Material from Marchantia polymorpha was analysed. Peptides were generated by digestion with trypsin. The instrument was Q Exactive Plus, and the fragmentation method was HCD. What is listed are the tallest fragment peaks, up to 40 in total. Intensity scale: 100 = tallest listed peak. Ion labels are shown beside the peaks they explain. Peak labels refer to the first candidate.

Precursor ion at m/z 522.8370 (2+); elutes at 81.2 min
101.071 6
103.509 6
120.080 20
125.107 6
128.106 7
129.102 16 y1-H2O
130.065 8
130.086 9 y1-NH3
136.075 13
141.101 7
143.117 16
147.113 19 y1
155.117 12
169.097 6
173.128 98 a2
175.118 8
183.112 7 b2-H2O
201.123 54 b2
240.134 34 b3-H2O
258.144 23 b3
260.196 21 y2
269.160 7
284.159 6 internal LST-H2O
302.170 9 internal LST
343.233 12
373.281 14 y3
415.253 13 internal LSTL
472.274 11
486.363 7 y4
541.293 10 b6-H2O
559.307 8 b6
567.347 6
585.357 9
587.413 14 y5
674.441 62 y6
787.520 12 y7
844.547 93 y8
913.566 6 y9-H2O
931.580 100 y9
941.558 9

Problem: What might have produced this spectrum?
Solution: LSGLSTLILK
Confidence: near certain, 99%

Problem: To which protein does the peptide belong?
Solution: Leucine-rich repeat-containing N-terminal plant-type domain-containing protein (AXG93_4476s1000, A0A176W419), residues 295 to 304.